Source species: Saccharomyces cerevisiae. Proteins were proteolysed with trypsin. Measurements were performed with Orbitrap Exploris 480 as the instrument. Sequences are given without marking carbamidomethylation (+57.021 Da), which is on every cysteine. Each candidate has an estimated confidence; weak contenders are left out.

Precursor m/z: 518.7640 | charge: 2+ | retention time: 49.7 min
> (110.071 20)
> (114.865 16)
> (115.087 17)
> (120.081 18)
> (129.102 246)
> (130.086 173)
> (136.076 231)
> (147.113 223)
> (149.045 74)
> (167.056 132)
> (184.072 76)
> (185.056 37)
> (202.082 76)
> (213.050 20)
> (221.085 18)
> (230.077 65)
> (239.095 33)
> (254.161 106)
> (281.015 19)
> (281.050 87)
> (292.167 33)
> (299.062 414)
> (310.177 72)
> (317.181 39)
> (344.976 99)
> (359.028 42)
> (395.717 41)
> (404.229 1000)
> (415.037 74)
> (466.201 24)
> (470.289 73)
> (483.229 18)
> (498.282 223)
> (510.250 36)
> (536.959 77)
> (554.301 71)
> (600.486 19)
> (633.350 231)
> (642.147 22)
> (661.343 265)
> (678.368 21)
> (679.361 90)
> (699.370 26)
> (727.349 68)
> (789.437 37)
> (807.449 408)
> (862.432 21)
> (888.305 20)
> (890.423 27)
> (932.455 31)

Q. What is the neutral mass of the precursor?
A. A neutral mass of 1035.513 Da follows from (m/z − 1.00728) × 2.

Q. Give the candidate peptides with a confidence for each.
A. NDPRPFYK (95%)

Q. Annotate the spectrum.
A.
y(6)(2+)	404.229
y(6)	807.449
int. PRPFY	661.343
y(1)-H2O	129.102
Imm-Y	136.076
y(1)	147.113
int. PRPF	498.282
y(1)-NH3	130.086
int. PR	254.161
a(2)	202.082
y(2)	310.177
y(4)	554.301
b(6)	727.349
b(2)	230.077
y(6)-NH3(2+)	395.717
prec-NH3(2+)	510.250
y(2)-H2O	292.167
b(7)	890.423
b(4)-NH3	466.201
b(2)-NH3	213.050
b(4)	483.229
Imm-F	120.081